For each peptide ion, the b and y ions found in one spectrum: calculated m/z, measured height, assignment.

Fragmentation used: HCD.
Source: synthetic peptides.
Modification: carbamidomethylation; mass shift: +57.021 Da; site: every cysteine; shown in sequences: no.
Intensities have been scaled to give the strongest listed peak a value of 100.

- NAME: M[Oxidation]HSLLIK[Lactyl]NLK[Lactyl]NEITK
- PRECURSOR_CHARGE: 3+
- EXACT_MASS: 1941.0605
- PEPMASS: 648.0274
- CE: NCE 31
147.1128/64 [y1]
248.1605/33 [y2]
285.1016/32 [b2]
361.2445/9 [y3]
372.1336/19 [b3]
402.7267/12 [y6^2]
459.2687/6 [y7^2]
485.2177/52 [b4]
516.2902/14 [y8^2]
569.8181/1 [b9^2]
598.3018/84 [b5]
604.3301/55 [y5]
711.3858/60 [b6]
726.8976/5 [b11^2]
729.4323/10 [y11^2]
791.4189/7 [b12^2]
804.4462/52 [y6]
829.4904/100 [y13^2]
911.5019/19 [b7]
917.5302/27 [y7]
1025.5448/18 [b8]
1031.5731/47 [y8]
1138.6289/7 [b9]
1231.6892/6 [y9]
1338.7450/4 [b10]
1452.7880/2 [b11]
1457.8574/1 [y11]
1581.8304/2 [b12]
$$$$

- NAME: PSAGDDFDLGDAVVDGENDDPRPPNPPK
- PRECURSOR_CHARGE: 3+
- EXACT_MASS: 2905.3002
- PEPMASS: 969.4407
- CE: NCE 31
147.1128/27 [y1]
171.1128/8 [y3^2]
185.0921/22 [b2]
244.1656/20 [y2]
256.1292/10 [b3]
313.1506/6 [b4]
325.1870/2 [y6^2]
341.2183/100 [y3]
428.1776/33 [b5]
451.7640/84 [y8^2]
455.2613/2 [y4]
509.2774/1 [y9^2]
543.2045/34 [b6]
649.3668/25 [y6]
688.3337/2 [y12^2]
690.2729/11 [b7]
716.8444/19 [y13^2]
774.3578/5 [y14^2]
805.2999/31 [b8]
805.4679/4 [y7]
902.5207/50 [y8]
908.9448/7 [y17^2]
918.3840/13 [b9]
966.4583/2 [y18^2]
994.9691/2 [y19^2]
1017.5476/2 [y9]
1051.5111/4 [y20^2]
1090.4324/16 [b11]
1132.5746/2 [y10]
1161.4695/11 [b12]
1182.5587/2 [y22^2]
1361.6150/3 [y26^2]
1432.6815/14 [y13]
1547.7085/13 [y14]
$$$$

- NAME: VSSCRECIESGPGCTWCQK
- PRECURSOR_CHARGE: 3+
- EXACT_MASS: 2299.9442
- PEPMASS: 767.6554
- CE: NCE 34
147.1128/46 [y1]
187.1077/24 [b2]
435.2020/46 [y3]
440.1760/23 [b7^2]
518.7206/100 [y8^2]
547.2313/26 [y9^2]
621.2814/39 [y4]
722.3290/69 [y5]
879.3447/51 [b7]
882.3597/33 [y6]
939.3812/45 [y7]
992.4288/89 [b8]
1036.4338/83 [y8]
1093.4553/66 [y9]
1101.4452/39 [y18^2]
1121.4714/51 [b9]
1180.4874/52 [y10]
1208.5034/32 [b10]
1265.5249/75 [b11]
$$$$

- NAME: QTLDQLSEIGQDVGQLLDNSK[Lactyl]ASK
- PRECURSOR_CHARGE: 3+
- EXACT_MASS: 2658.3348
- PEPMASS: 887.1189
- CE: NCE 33
147.1128/95 [y1]
234.1448/16 [y2]
305.1819/100 [y3]
343.1976/14 [b3]
592.3301/26 [y5]
706.3730/27 [y6]
821.4000/62 [y7]
915.4418/24 [b8]
934.4840/94 [y8]
1028.5259/24 [b9]
1047.5681/32 [y9]
1085.5474/56 [b10]
1101.5660/29 [y20^2]
1213.6060/21 [b11]
1215.6216/21 [y22^2]
1232.6481/43 [y11]
$$$$